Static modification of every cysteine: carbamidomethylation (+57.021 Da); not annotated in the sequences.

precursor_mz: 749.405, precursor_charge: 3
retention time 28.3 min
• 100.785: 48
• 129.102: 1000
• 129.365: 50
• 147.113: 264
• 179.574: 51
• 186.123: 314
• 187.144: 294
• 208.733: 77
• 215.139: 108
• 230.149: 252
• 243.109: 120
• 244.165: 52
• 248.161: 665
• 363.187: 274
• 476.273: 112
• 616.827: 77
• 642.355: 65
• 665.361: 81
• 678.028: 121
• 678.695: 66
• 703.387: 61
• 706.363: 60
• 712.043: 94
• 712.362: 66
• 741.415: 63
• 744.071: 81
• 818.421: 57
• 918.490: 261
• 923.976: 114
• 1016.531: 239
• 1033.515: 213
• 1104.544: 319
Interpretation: ITGKNQVTATKADGGTQVIDTK (prob. 99%)
Chemical formula: C94H164N28O35 | Monoisotopic mass: 2245.1914 Da | Matched intensity: 86% | Cleavages seen: 12 of 21 | Observed mass: 2245.193 Da
Identified fragments:
• 100.785: 48 unassigned
• 129.102: 1000 y1-H2O
• 129.365: 50 unassigned
• 147.113: 264 y1
• 179.574: 51 unassigned
• 186.123: 314 internal-GK
• 187.144: 294 a2
• 208.733: 77 unassigned
• 215.139: 108 b2
• 230.149: 252 y2-H2O
• 243.109: 120 internal-NQ
• 244.165: 52 a3
• 248.161: 665 y2
• 363.187: 274 y3
• 476.273: 112 y4
• 616.827: 77 y12^2
• 642.355: 65 b6
• 665.361: 81 unassigned
• 678.028: 121 y20^3
• 678.695: 66 unassigned
• 703.387: 61 unassigned
• 706.363: 60 unassigned
• 712.043: 94 unassigned
• 712.362: 66 unassigned
• 741.415: 63 b7
• 744.071: 81 unassigned
• 818.421: 57 unassigned
• 918.490: 261 y9
• 923.976: 114 y18^2
• 1016.531: 239 y20^2
• 1033.515: 213 y10
• 1104.544: 319 y11

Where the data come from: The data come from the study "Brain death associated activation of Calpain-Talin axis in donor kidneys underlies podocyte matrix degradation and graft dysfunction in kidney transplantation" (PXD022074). Species: Homo sapiens. The sample: run type: fraction series; material: kidney cortex biopsy, pooled; fraction: gel slice 13. Protein digestion was performed with trypsin. Acquired on Q Exactive HF.